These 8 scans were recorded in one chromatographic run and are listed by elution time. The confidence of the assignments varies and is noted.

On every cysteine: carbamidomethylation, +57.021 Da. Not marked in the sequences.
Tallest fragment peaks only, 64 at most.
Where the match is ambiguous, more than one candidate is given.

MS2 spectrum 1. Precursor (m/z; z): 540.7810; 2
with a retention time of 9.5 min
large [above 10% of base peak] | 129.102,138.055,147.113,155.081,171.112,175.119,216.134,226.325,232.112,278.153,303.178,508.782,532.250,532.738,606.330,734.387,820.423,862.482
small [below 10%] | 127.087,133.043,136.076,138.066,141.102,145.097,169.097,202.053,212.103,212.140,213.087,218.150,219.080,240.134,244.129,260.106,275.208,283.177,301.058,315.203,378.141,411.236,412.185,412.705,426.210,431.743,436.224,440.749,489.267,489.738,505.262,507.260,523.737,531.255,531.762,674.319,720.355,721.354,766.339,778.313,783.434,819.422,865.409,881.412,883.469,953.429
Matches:
  AM(ox)KQVAGTMK, 0.99
What each peak is: 129.102 = y1-H2O; 147.113 = y1; 155.081 = b2-CH4SO; 219.080 = b2; 278.153 = y2; 283.177 = b3-CH4SO; 411.236 = b4-CH4SO; 431.743 = y8^2; 436.224 = y4; 505.262 = y9^2; 507.260 = y5; 508.782 = precursor-CH4SO^2; 606.330 = y6; 734.387 = y7; 862.482 = y8

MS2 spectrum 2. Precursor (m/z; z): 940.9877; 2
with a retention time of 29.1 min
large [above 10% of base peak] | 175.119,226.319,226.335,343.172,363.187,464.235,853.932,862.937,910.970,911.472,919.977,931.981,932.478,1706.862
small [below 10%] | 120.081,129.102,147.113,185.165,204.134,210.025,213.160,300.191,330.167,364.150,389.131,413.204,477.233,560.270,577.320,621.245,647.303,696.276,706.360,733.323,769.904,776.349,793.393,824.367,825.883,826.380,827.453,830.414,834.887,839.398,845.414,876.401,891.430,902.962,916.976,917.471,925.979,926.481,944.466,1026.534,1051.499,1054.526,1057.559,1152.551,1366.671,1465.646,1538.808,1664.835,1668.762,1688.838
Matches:
  RADLNQGIGEPQSPSRR, 0.90
What each peak is: 175.119 = y1; 343.172 = b3; 769.904 = y14^2; 827.453 = y7; 845.414 = b16-NH3^2; 853.932 = b16^2; 862.937 = y16^2; 931.981 = precursor-H2O^2; 932.478 = precursor-NH3^2; 1026.534 = a10; 1054.526 = b10; 1366.671 = b13; 1538.808 = y14; 1688.838 = b16-H2O; 1706.862 = b16

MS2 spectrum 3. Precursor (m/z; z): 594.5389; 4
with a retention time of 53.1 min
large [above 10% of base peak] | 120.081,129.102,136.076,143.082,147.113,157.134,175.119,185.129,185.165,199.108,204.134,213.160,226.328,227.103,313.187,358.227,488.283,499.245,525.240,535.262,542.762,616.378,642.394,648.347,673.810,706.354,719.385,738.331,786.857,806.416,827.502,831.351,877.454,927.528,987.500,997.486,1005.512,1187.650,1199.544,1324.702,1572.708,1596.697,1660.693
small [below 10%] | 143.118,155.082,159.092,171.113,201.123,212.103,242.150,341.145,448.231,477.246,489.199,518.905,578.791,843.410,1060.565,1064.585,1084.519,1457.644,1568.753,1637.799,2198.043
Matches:
  LGLMRDDTM(ox)HETEDVKEAIR, 0.60
  LGLM(ox)RDDTMHETEDVKEAIR, 0.25
What each peak is for the leading candidate: 143.118 = a2; 171.113 = b2; 175.119 = y1; 358.227 = y6^2; 488.283 = y4; 525.240 = b9^2; 616.378 = y5; 1060.565 = y9; 1596.697 = b14-CH4SO; 1660.693 = b14; 2198.043 = y19-CH4SO
Probably mixed in: AASAGVPYHGEVPVSLAR (3+), giving 143.082 = b2; 642.394 = y6; 927.528 = y9; 1064.585 = y10; 1324.702 = y12

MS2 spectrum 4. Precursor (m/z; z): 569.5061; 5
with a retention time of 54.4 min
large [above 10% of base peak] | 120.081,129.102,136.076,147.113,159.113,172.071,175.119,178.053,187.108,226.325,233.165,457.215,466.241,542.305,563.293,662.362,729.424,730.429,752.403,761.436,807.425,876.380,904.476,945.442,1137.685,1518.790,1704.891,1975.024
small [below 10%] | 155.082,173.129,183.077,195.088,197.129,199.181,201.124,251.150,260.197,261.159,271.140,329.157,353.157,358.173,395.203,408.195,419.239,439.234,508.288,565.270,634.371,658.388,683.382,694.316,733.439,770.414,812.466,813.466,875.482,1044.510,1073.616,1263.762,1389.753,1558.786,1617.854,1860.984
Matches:
  RGDQLLSVNGVSVEGEHHEKAVELLK, 0.90
What each peak is: 129.102 = y1-H2O; 147.113 = y1; 260.197 = y2; 329.157 = b3; 457.215 = b4; 683.382 = b6; 752.403 = b7-H2O; 770.414 = b7; 1389.753 = y12; 1518.790 = y13; 1617.854 = y14; 1704.891 = y15; 1860.984 = y17; 1975.024 = y18

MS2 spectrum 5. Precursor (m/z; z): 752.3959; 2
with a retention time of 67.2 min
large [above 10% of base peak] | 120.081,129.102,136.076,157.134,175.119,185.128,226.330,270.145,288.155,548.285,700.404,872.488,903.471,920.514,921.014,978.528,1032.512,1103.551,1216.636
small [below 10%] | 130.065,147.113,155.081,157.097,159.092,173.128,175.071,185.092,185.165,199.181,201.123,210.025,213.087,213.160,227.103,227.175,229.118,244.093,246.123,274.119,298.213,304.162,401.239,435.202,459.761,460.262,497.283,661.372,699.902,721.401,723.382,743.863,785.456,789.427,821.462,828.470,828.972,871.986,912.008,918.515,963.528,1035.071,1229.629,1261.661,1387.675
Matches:
  SSLLAENQILMER, 0.99
What each peak is: 175.071 = b2; 175.119 = y1; 270.145 = b3-H2O; 288.155 = b3; 298.213 = internal LLA; 304.162 = y2; 401.239 = b4; 435.202 = y3; 548.285 = y4; 661.372 = y5; 789.427 = y6; 903.471 = y7; 1032.512 = y8; 1103.551 = y9; 1216.636 = y10

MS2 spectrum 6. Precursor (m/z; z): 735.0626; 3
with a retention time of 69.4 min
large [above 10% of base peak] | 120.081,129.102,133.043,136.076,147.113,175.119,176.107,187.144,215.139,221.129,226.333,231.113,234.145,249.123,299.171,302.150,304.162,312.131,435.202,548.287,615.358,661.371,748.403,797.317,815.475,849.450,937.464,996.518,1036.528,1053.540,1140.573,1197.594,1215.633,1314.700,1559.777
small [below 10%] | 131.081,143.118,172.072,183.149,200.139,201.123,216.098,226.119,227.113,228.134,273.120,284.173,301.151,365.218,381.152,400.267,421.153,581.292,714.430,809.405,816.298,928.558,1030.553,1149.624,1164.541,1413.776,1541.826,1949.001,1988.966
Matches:
  FTATAGIQVVGDDLTVTNPKR, 0.99
What each peak is: 120.081 = Imm-F; 175.119 = y1; 221.129 = a2; 231.113 = b2-H2O; 249.123 = b2; 299.171 = internal GIQ; 301.151 = internal ATAG; 302.150 = b3-H2O; 400.267 = y3; 615.358 = y5; 714.430 = y6; 815.475 = y7; 928.558 = y8; 1215.633 = y11; 1314.700 = y12; 1413.776 = y13; 1541.826 = y14
Probably mixed in: CPYEEHIKLVQEVTDFAK (3+), giving 147.113 = y1; 365.218 = y3; 421.153 = b3; 581.292 = y5; 809.405 = y7; 816.298 = b6; 937.464 = y8; 1036.528 = y9; 1949.001 = y16

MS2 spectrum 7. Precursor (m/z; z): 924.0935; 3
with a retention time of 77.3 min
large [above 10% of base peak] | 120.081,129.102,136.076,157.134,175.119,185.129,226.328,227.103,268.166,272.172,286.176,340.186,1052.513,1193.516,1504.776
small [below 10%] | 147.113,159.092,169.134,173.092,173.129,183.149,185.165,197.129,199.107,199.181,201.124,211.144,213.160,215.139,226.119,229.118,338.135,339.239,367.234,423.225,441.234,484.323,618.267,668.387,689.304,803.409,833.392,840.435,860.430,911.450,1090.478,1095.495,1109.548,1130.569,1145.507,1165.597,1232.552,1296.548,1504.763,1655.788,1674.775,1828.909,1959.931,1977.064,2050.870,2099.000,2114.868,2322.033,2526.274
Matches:
  ALTVPELTQQMFDSKNM(ox)MAACDPR, 0.45
  ALTVPELTQQMFDSKNMM(ox)AACDPR, 0.40
What each peak is for the leading candidate: 120.081 = Imm-F; 157.134 = a2; 169.134 = internal VP-CO; 173.129 = internal TV-CO; 175.119 = y1; 185.129 = b2; 197.129 = internal VP; 199.107 = internal PE-CO; 201.124 = internal TV; 215.139 = internal LT; 227.103 = internal PE; 268.166 = b3-H2O; 272.172 = y2; 286.176 = b3; 340.186 = internal PEL; 367.234 = b4-H2O; 441.234 = internal PELT; 618.267 = y5; 689.304 = y6; 1193.516 = y20^2; 1232.552 = y11-CH4SO; 1296.548 = y11; 2322.033 = y20-CH4SO

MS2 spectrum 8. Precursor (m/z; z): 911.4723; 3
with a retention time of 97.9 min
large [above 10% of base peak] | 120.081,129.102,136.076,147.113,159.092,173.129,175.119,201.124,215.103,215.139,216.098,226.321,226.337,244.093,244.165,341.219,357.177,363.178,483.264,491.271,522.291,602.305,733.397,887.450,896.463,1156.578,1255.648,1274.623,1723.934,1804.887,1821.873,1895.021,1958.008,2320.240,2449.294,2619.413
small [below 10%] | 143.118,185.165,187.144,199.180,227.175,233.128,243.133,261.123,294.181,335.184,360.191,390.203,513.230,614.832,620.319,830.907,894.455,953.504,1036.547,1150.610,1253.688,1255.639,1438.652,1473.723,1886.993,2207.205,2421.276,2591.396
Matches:
  VDNTTIEFLLLQASDGIHHWTPPK, 0.90
What each peak is: 120.081 = Imm-F; 129.102 = y1-H2O; 147.113 = y1; 159.092 = Imm-W; 215.103 = b2; 244.165 = y2; 341.219 = y3; 513.230 = b5-H2O; 1274.623 = y11; 1473.723 = y13

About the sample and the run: The sample originates from Rattus norvegicus. Recorded for this sample: strain: Brown Norway; material: visual cortex; treatment: orchiectomy. The protease here was trypsin. These spectra were measured on Orbitrap Exploris 480.